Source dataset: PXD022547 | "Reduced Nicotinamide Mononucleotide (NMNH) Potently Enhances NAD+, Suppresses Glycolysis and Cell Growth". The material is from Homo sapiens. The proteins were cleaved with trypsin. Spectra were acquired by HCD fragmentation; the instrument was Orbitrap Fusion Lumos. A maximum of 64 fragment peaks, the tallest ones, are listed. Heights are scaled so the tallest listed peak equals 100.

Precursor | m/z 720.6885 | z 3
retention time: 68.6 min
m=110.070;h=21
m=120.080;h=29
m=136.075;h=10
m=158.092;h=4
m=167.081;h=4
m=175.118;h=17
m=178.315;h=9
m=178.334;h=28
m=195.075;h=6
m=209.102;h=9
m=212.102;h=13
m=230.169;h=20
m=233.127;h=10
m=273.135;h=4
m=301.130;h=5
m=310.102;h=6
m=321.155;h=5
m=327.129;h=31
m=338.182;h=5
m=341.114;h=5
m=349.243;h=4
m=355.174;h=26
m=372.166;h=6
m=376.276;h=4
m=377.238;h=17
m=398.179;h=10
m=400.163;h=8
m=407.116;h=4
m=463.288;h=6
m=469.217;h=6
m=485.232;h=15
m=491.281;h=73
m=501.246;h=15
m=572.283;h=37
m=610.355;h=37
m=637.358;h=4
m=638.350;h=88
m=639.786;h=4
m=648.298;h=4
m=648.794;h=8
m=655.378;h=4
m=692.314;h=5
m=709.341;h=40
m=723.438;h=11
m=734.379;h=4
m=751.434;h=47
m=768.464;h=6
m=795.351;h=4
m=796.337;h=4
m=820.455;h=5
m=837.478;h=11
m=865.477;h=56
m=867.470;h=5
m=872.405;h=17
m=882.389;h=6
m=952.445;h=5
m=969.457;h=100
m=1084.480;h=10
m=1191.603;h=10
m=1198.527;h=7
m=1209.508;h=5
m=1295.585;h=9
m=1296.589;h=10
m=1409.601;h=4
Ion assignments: y1 +R = 175.118, y2 +Y = 338.182, y3 +Y = 501.246, y4 +A = 572.283, y5 +H = 709.341, y5(2+) = 355.174, y6 +Y = 872.405, y7 +P = 969.457, y7(2+) = 485.232, y8 +D = 1084.480, y9 +N = 1198.527, y10 +P = 1295.585, y10(2+) = 648.298, b1 +(+229.16)-F = 377.238, b2 +N = 491.281, b3 +F = 638.350, b4 +L = 751.434, b5 +N = 865.477, b8 +PND = 1191.603, y1-NH3 = 158.092, y2-NH3 = 321.155, y5-NH3 = 692.314, y10-NH3(2+) = 639.786, a1 = 349.243, a2 = 463.288, a3 = 610.355, a4 = 723.438, a5 = 837.478, int HA = 209.102, int NP = 212.102, int YH-CO = 273.135, int YH = 301.130, int PND = 327.129, int YHA = 372.166, int PYH = 398.179, int PYHA = 469.217, int PYHAYY = 795.351, immonium H = 110.070, immonium F = 120.080, immonium Y = 136.075, whole tag = 230.169, y10 13C = 1296.589
Suggested sequence: (+229.16)-FNFLNPNDPYHAYYR (prob. 99%)
Modified residues: a TMT 6/10/11-plex tag on the N-terminus | Precursor mass error: +0.4 ppm | Matched intensity: 86% | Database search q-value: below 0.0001 | Source protein: Splicing factor 3A subunit 1 (SF3A1, Q15459) | Location: 81-95 | Species: Homo sapiens | Observed mass: 2159.044 Da